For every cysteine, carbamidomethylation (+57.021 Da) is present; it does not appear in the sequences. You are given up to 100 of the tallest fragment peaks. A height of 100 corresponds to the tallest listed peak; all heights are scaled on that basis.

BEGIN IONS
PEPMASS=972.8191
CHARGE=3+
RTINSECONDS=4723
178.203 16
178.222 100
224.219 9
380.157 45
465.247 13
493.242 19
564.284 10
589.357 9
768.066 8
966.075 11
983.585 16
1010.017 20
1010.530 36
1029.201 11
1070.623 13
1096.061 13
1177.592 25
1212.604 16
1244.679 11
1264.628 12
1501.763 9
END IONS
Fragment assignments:
- 380.157: b4
- 465.247: a5
- 493.242: b5
- 564.284: b6
- 589.357: y4
- 983.585: y8
- 1010.017: y18^2
- 1070.623: y9
- 1212.604: y22^2
- 1244.679: y11
- 1501.763: y13
Ranked matches:
  [-17.0265]-QNPGLAYGNPYSGIQESSSPSPLSIK[+114.0429]K | 85%
  other | 15%
Chemical formula: C128H198N34O44 | Theoretical neutral mass: 2915.4301 Da | Share of listed intensity explained: 43% | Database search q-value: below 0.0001 | Protein match: Calcium-binding and coiled-coil domain-containing protein 2 (CALCOCO2, Q13137) | Residues: 370-396 | Precursor neutral mass: 2915.435 Da | Stretches of unproven order: Q1-G4, Y7-N9, P10-I14, Q15-E16, P20-L23, S24-K27

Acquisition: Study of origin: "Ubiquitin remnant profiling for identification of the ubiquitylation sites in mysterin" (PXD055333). Material from Homo sapiens was analysed. Sample conditions: strain: HEK293T; material: cells; genotype: mysterin wild type overexpression; extract: K-ε-GG ubiquitin remnant peptide enrichment. Digestion of the proteins employed trypsin. How were the spectra acquired? On Orbitrap Fusion Lumos, using HCD.